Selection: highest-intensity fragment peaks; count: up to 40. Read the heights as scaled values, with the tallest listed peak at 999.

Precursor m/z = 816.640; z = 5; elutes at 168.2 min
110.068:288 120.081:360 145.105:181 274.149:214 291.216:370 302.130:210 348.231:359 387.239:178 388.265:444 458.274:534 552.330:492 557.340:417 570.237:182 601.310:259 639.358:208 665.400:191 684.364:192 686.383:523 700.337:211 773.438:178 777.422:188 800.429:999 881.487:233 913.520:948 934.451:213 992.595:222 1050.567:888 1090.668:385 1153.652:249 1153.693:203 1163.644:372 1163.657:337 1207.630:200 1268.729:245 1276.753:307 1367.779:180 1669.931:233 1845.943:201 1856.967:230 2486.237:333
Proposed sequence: [iTRAQ4plex]-ELAVENIHLIPDGNGEFTEGMGMLVDK[iTRAQ4plex]SELGFGK[iTRAQ4plex]
Match probability: 90%
Chemical formula: C172[13C]9H288N43[15N]3O56S2
Theoretical neutral mass: 4078.0757 Da
Matched intensity: 67%
Bond coverage: 21 of 33
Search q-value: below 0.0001
Species: Acidithiobacillus ferrooxidans
Stretches of unproven order: P11-G13, N14-E16, F17-E19, G20-L24, S28-E29, G31-F32
Labelled peaks:
291.216  y1
348.231  y2
552.330  y4
665.400  y5
881.487  y7
1153.693  y8
1268.729  y9
1367.779  y10
1856.967  y15
274.149  b1
387.239  b2
458.274  b3
557.340  b4
686.383  b5
800.429  b6
913.520  b7
1050.567  b8
1163.657  b9
1276.753  b10
773.438  b13²⁺
1845.943  b16
777.422  y6-NH3
120.081  F immonium

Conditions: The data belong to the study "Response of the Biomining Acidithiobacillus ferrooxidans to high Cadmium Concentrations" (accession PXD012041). Biological source: Acidithiobacillus ferrooxidans ATCC 53993. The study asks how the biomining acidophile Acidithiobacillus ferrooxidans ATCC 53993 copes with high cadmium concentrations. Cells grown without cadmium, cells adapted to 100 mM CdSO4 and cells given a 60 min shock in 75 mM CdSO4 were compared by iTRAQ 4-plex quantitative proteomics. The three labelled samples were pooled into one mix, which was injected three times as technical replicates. Enzyme: trypsin. Instrument of acquisition: TripleTOF 5600.